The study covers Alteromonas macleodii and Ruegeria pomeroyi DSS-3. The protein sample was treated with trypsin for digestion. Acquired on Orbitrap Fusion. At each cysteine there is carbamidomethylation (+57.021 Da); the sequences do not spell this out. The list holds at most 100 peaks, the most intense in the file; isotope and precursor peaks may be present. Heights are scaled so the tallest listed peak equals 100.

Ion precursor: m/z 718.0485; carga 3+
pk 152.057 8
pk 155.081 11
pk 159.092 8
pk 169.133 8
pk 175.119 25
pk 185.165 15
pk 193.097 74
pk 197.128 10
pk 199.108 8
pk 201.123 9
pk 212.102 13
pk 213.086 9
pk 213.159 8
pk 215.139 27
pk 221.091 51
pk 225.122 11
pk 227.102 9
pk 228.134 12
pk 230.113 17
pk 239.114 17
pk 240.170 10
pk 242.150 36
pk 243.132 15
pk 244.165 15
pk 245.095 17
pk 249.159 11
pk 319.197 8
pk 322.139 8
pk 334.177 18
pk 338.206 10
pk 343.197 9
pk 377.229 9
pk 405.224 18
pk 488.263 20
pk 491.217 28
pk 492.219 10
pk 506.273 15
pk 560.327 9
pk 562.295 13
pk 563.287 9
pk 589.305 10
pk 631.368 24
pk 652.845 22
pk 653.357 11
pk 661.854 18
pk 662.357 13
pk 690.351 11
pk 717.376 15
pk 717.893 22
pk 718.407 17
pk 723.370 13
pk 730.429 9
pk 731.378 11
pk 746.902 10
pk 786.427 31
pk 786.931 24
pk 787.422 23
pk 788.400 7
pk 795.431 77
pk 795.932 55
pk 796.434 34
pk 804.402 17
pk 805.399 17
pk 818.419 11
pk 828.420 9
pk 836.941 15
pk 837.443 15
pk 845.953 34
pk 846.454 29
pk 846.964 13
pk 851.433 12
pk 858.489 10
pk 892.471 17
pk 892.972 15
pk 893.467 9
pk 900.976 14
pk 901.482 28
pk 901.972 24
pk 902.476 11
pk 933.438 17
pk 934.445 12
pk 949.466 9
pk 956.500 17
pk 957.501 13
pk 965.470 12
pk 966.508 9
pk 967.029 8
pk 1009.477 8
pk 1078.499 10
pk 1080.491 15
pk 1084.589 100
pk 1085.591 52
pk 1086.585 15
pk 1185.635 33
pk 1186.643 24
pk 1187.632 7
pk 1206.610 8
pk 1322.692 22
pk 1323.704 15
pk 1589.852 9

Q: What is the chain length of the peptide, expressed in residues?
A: Number of residues: 19.

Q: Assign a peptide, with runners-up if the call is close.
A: GYIQTPGIHTPEQVAAWRK
Match probability: 99%
Other candidates: none found

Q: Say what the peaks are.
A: y4 = 560.327, y5 = 631.368, y6 = 730.429, y7 = 858.489, y9 = 1084.589, y10 = 1185.635, y11 = 1322.692, y11^2 = 661.854, y13^2 = 746.902, y14 = 1589.852, y14^2 = 795.431, y15^2 = 845.953, b2 = 221.091, b3 = 334.177, b5 = 563.287, y11-H2O^2 = 652.845, y14-H2O^2 = 786.427, y15-H2O^2 = 836.941, y16-H2O^2 = 900.976, b15-NH3^2 = 788.400, a2 = 193.097, int. PG = 155.081, int. TP = 199.108, int. QT-H2O = 212.102, int. PE = 227.102, int. QV = 228.134, int. QT = 230.113, int. HT = 239.114, int. IQ = 242.150, int. IQT = 343.197, int. PGIH = 405.224, int. PGIHT = 506.273, imm W = 159.092, y11^2+i = 662.357, y14-H2O^2+i = 786.931, y14^2+i = 795.932, y14^2+2i = 796.434, y15-H2O^2+i = 837.443, y15^2+i = 846.454, y16-H2O^2+i = 901.482, y9+i = 1085.591, y9+2i = 1086.585, y10+i = 1186.643, y11+i = 1323.704

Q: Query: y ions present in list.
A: y4, y5, y6, y7, y9, y10, y11, y13, y14 and y15.

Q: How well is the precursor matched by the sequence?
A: With a calculated m/z of 718.0481, the error comes to +0.5 ppm.

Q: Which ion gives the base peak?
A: The ion observed at m/z 1084.589 is y9. It represents the last 9 residues (PEQVAAWRK), charge 1+.